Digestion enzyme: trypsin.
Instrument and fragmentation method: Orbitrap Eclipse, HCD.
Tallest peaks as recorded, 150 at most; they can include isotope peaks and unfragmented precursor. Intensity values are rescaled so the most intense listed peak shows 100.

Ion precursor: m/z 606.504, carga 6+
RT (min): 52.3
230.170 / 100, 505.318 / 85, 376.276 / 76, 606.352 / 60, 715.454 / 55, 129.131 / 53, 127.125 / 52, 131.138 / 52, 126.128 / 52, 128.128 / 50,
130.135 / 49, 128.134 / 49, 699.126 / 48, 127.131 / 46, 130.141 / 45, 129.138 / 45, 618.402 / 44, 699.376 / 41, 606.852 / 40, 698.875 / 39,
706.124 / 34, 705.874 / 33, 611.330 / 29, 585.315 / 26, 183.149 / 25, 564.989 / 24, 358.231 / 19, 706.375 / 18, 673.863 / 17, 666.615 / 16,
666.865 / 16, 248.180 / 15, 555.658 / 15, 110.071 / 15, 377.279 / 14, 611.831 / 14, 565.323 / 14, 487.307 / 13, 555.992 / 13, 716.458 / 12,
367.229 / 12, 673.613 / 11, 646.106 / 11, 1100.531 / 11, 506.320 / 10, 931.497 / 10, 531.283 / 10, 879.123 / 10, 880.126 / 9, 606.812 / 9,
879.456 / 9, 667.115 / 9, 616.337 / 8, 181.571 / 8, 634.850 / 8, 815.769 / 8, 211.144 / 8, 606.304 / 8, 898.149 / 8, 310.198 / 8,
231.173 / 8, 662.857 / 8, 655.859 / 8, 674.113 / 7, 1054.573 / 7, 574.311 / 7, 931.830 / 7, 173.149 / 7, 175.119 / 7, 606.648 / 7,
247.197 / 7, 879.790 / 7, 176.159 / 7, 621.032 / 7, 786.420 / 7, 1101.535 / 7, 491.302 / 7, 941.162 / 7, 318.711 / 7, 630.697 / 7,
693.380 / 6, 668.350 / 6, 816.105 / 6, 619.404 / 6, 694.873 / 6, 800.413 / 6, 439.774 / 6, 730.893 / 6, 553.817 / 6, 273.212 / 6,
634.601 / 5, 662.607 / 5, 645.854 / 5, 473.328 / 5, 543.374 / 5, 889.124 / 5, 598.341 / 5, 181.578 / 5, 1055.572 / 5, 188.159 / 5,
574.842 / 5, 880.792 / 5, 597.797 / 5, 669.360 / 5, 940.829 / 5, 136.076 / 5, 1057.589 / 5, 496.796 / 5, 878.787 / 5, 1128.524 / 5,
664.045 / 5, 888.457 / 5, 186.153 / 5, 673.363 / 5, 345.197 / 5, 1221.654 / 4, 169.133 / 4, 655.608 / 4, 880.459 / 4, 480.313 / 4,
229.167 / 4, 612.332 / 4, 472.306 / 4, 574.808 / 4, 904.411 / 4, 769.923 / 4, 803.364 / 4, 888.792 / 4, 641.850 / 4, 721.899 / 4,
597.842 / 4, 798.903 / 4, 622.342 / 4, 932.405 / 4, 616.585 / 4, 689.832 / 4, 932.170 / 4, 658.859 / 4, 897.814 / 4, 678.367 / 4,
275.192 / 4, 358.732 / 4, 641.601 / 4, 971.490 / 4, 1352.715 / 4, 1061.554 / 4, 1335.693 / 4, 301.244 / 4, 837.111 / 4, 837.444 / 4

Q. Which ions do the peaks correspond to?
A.
376.276	y1 +K(tmt)
505.318	y2 +E
618.402	y3 +L
715.454	y4 +P
358.231	y4²⁺
367.229	b1 +(tmt)-H
480.313	b2 +I
318.711	b3²⁺ +R
439.774	b5²⁺ +LE
496.796	b6²⁺ +N
553.817	b7²⁺ +N
1221.654	b8 +D
611.330	b8²⁺
1335.693	b9 +N
668.350	b9²⁺
564.989	b10³⁺ +K(tmt)
664.045	b13³⁺ +PVT
897.814	b19³⁺
940.829	b20³⁺ +E
487.307	y2-H2O
310.198	b3-NH3²⁺
110.071	Imm-H
230.170	intact tag
126.128	tag reporter
127.125	tag reporter
127.131	tag reporter
128.128	tag reporter
128.134	tag reporter
129.131	tag reporter
129.138	tag reporter
130.135	tag reporter
130.141	tag reporter
131.138	tag reporter
231.173	intact tag iso1
358.732	y4²⁺ iso1
377.279	y1 iso1
506.320	y2 iso1
565.323	b10³⁺ iso1
611.831	b8²⁺ iso1
612.332	b8²⁺ iso2
619.404	y3 iso1
716.458	y4 iso1
898.149	b19³⁺ iso1
941.162	b20³⁺ iso1

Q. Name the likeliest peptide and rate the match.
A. (tmt)-HIRLENNDNK(tmt)PVTNSRDTQEVPLEK(tmt)
ID confidence: high
Also possible: none in contention

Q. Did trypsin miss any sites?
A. 2 (after R3 and R16).

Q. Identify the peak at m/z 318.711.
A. The m/z 318.711 peak is b3²⁺, meaning the first 3 residues (HIR), charge 2+.